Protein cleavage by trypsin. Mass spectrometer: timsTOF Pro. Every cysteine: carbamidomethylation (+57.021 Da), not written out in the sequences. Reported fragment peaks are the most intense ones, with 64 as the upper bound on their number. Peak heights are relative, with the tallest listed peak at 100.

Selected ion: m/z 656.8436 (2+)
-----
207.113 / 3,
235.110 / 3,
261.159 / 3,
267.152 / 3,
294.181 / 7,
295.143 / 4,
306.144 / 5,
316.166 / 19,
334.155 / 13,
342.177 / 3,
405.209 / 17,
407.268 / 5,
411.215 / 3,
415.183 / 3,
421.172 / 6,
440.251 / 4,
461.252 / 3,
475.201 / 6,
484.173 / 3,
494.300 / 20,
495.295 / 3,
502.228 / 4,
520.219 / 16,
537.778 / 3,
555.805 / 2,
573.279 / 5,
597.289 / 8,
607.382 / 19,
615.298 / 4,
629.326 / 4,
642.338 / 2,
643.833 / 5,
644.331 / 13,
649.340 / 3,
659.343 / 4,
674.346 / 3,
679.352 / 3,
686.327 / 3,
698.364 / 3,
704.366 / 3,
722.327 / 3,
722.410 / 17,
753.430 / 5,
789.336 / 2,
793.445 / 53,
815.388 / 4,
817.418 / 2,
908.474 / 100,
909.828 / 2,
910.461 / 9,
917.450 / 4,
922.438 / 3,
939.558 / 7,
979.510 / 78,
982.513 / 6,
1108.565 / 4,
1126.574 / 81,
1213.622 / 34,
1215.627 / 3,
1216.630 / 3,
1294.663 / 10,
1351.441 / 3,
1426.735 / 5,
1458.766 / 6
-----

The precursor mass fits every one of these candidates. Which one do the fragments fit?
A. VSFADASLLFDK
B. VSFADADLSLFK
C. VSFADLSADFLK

Option: B; peptide: VSFADADLSLFK.

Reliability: confident, 99%
Assigned peaks:
m/z 908.474: y(8)
m/z 1126.574: y(10)
m/z 979.510: y(9)
m/z 793.445: y(7)
m/z 1213.622: y(11)
m/z 494.300: y(4)
m/z 316.166: b(3)-H2O
m/z 607.382: y(5)
m/z 405.209: b(4)
m/z 722.410: y(6)
m/z 294.181: y(2)
m/z 421.172: internal SFAD
m/z 407.268: y(3)
m/z 306.144: internal SFA
m/z 1108.565: y(10)-H2O
m/z 502.228: b(5)-H2O
m/z 207.113: internal SF-CO
m/z 415.183: internal DADL
m/z 261.159: internal LF
m/z 235.110: internal SF